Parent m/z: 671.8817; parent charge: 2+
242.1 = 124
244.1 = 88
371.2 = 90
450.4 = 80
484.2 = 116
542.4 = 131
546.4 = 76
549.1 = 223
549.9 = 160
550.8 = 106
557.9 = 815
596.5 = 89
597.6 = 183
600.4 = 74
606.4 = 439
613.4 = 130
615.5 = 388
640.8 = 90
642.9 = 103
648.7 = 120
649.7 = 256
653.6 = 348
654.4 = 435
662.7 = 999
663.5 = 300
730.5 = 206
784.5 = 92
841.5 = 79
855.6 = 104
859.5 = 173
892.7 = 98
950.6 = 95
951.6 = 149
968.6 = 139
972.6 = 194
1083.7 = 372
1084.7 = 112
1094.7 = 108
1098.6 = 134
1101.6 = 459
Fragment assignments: 242.1 b2 or y2-H2O | 371.2 b3 | 542.4 b9^2 or y9-H2O^2 | 596.5 b5-NH3 | 606.4 b10^2 or y10-H2O^2 | 613.4 b5 | 615.5 y10^2 | 662.7 p-H2O^2 | 730.5 y6 | 841.5 y7-H2O | 855.6 b7 | 859.5 y7 | 950.6 b8-H2O | 951.6 b8-NH3 | 968.6 b8 | 972.6 y8 | 1083.7 b9 | 1084.7 b9 M+1 | 1101.6 y9
Hits:
- IKELENKLDQL | 99%
Modified residues: none; Elemental formula: C59H103N15O20; Mass error: -1.1 ppm; Share of listed intensity explained: 53%; Bond coverage: 8 of 10; Protein: 1-acyl-sn-glycerol-3-phosphate acyltransferase (plsC, O07584); Taxon: Bacillus subtilis

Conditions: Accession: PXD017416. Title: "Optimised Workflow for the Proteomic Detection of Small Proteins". Sample organism: Bacillus subtilis subsp. subtilis str. 168. The proteins had been digested by trypsin. These are CID spectra. Fragment m/z values are accurate only to about 0.5.